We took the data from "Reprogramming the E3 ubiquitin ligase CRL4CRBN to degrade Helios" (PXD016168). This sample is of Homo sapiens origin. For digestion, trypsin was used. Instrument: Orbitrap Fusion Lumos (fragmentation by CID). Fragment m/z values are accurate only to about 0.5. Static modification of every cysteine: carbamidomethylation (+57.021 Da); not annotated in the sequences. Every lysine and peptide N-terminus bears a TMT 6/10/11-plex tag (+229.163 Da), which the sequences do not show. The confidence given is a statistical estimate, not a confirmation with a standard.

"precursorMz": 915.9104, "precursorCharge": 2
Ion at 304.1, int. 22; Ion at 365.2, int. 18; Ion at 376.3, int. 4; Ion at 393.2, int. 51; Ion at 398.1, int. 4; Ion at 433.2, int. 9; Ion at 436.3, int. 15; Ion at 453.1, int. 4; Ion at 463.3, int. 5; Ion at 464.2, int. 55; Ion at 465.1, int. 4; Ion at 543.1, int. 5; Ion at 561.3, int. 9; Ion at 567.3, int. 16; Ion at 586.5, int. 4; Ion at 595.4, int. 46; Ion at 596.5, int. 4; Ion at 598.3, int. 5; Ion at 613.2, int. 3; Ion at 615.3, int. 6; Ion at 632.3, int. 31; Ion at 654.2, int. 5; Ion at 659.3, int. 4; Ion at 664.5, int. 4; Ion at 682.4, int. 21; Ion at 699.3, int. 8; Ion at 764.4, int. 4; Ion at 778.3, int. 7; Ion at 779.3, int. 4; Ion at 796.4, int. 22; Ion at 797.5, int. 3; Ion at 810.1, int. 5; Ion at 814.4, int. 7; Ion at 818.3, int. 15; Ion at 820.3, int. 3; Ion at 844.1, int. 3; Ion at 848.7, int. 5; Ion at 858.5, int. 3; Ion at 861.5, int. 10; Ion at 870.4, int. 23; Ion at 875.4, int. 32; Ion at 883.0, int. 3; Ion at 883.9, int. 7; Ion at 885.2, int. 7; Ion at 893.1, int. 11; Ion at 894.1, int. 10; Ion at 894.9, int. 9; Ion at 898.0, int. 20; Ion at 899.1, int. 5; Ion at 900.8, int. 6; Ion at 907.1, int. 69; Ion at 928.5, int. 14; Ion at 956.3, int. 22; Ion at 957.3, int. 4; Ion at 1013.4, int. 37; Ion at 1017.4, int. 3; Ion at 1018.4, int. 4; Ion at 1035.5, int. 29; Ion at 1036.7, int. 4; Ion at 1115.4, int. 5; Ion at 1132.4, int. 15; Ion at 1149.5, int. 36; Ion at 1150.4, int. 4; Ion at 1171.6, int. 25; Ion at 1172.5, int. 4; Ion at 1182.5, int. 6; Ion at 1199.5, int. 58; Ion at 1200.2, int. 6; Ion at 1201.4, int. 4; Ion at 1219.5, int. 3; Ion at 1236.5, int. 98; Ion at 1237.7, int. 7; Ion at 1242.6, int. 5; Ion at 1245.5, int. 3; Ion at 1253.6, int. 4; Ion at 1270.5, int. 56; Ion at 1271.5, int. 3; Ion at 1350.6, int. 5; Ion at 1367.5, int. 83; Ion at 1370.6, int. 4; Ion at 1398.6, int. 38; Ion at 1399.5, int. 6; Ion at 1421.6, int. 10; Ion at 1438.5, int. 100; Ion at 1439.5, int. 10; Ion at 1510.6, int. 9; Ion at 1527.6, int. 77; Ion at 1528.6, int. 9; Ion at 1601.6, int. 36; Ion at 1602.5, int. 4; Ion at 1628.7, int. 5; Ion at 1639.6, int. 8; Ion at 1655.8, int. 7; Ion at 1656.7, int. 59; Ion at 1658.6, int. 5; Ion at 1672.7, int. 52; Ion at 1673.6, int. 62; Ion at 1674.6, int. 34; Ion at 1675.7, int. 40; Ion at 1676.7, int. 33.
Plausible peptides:
#1 YAMSNCGWAQEER (confidence 0.99)
Molecular formula: C74[13C]4H116N21[15N]O25S2; Monoisotopic mass: 1829.8028 Da; Precursor mass error: +1.9 ppm; Precursor neutral mass: 1829.806 Da; Residues whose order the peaks leave open: none
Fragment ions:
304.1 → y_2
365.2 → a_1
393.2 → b_1
433.2 → y_3
436.3 → a_2
464.2 → b_2
465.1 → b_2+i
543.1 → y_4-H2O
561.3 → y_4
567.3 → a_3
595.4 → b_3
596.5 → b_3+i
615.3 → y_5-NH3
632.3 → y_5
654.2 → a_4
682.4 → b_4
778.3 → b_5-H2O
796.4 → b_5
797.5 → b_5+i
818.3 → y_6
875.4 → y_7
907.1 → precursor-H2O^2
928.5 → a_6
956.3 → b_6
957.3 → b_6+i
1013.4 → b_7
1017.4 → y_8-H2O
1018.4 → y_8-NH3
1035.5 → y_8
1036.7 → y_8+i
1132.4 → y_9-NH3
1149.5 → y_9
1150.4 → y_9+i
1171.6 → a_8
1182.5 → b_8-NH3
1199.5 → b_8
1219.5 → y_10-NH3
1236.5 → y_10
1237.7 → y_10+i
1242.6 → a_9
1253.6 → b_9-NH3
1270.5 → b_9
1271.5 → b_9+i
1367.5 → y_11
1370.6 → a_10
1398.6 → b_10
1399.5 → b_10+i
1421.6 → y_12-NH3
1438.5 → y_12
1439.5 → y_12+i
1510.6 → b_11-NH3
1527.6 → b_11
1528.6 → b_11+i
1628.7 → a_12
1639.6 → b_12-NH3
1656.7 → b_12